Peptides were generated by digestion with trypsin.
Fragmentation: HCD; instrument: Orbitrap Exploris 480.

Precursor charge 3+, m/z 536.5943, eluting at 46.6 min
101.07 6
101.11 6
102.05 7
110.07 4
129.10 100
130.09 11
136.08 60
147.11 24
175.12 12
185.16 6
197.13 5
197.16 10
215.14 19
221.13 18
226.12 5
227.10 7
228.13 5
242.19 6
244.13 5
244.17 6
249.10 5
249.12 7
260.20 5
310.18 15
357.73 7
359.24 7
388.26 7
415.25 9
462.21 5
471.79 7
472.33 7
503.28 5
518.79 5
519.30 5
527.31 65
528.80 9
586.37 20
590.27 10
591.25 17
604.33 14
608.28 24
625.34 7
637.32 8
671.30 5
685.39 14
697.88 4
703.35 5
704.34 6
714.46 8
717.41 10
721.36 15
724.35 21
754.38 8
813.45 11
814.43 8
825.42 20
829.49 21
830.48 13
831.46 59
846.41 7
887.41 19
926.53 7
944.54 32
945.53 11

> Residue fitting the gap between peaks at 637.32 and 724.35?
Here the gap is 87.03, a match for serine (S) with its residue mass of 87.03.

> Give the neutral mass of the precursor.
Neutral mass: 1606.761 Da; formula: (m/z − 1.00728) × 3.

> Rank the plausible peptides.
1) QHVNELYSTPEYK, probability 99%

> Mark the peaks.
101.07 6 a1
101.11 6 Imm-K
102.05 7 Imm-E
110.07 4 Imm-H
129.10 100 y1-H2O
130.09 11 y1-NH3
136.08 60 Imm-Y
147.11 24 y1
175.12 12 ?
185.16 6 ?
197.13 5 ?
197.16 10 ?
215.14 19 ?
221.13 18 ?
226.12 5 ?
227.10 7 ?
228.13 5 ?
242.19 6 ?
244.13 5 ?
244.17 6 ?
249.10 5 b2-NH3
249.12 7 ?
260.20 5 ?
310.18 15 y2
357.73 7 ?
359.24 7 ?
388.26 7 ?
415.25 9 ?
462.21 5 b4-NH3
471.79 7 ?
472.33 7 ?
503.28 5 ?
518.79 5 ?
519.30 5 ?
527.31 65 ?
528.80 9 ?
586.37 20 ?
590.27 10 b5-H2O
591.25 17 b5-NH3
604.33 14 ?
608.28 24 b5
625.34 7 ?
637.32 8 y5
671.30 5 ?
685.39 14 ?
697.88 4 ?
703.35 5 b6-H2O
704.34 6 b6-NH3
714.46 8 ?
717.41 10 ?
721.36 15 b6
724.35 21 y6
754.38 8 ?
813.45 11 ?
814.43 8 ?
825.42 20 ?
829.49 21 ?
830.48 13 ?
831.46 59 ?
846.41 7 ?
887.41 19 y7
926.53 7 ?
944.54 32 ?
945.53 11 ?
Likely also present: ELDKNLALR, 2+, precursor 536.31. Ions: y1 = 175.12, y3 = 359.24, y5 = 586.37, y6 = 714.46, y7 = 829.49